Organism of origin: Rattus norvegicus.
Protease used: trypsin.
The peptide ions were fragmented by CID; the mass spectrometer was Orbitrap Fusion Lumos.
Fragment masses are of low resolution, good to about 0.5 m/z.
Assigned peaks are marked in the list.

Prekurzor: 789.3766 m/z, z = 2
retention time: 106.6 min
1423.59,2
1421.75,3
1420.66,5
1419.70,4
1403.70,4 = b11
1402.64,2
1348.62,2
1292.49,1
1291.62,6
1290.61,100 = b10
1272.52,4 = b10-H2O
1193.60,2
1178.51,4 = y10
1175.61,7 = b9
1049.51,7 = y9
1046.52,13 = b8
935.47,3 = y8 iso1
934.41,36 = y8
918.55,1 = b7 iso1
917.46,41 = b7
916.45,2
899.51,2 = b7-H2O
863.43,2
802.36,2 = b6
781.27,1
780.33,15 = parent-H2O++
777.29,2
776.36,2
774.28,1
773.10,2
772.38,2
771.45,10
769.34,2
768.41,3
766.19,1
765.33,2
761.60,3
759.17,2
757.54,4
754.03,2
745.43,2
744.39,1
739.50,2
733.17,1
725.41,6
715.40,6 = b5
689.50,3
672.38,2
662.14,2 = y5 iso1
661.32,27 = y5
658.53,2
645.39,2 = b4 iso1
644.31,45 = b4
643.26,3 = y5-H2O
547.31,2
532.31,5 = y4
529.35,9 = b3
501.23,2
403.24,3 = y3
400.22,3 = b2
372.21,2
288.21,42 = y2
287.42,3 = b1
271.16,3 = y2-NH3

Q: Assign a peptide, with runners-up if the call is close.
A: [TMT6plex]-GIEDASDEEDLR, 99%

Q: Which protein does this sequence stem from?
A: Protein kinase C and casein kinase substrate in neurons 3 (Pacsin3, A0A8I6AS02), residues 363 to 374.

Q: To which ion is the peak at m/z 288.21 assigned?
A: m/z 288.21 represents y2, namely the last 2 residues (LR), charge 1+.

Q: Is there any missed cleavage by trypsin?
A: Missed cleavages: none.

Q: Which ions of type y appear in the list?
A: y2, y3, y4, y5, y8, y9 and y10.